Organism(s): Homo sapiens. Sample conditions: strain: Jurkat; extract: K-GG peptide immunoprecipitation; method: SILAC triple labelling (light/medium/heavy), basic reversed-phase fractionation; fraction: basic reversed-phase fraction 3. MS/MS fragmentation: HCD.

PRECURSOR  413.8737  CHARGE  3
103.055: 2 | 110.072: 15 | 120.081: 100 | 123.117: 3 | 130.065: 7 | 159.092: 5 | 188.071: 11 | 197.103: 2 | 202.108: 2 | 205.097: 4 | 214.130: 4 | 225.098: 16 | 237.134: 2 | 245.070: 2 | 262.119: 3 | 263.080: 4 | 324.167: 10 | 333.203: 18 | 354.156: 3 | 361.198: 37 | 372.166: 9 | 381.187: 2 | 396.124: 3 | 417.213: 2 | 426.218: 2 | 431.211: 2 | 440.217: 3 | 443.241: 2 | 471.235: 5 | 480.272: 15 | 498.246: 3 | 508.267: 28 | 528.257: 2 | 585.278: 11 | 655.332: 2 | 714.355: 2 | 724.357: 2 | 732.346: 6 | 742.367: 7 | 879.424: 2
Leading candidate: RGFFFSHVGW
Conf.: 0.99
Chemical formula: C62H78N16O12; Calculated monoisotopic mass: 1238.5985 Da; Error: +0.6 ppm; Matched intensity: 88%; Backbone bonds with an ion: 8 of 9; Protein: Stearoyl-CoA desaturase (SCD, O00767); Residues: 175-184; Species: Homo sapiens; Stretches of unproven order: R1-G2
Peak labels: 205.097 y_1 +W | 262.119 y_2 +G | 498.246 y_4 +HV | 585.278 y_5 +S | 732.346 y_6 +F | 214.130 b_2 +RG | 361.198 b_3 +F | 508.267 b_4 +F | 655.332 b_5 +F | 742.367 b_6 +S | 879.424 b_7 +H | 440.217 b_7^2 | 197.103 b_2-NH3 | 724.357 b_6-H2O | 431.211 b_7-H2O^2 | 333.203 a_3 | 480.272 a_4 | 225.098 int SH | 237.134 int HV | 324.167 int SHV | 354.156 int FSH-H2O | 372.166 int FSH | 381.187 int SHVG | 471.235 int FSHV | 110.072 immonium H | 120.081 immonium F | 159.092 immonium W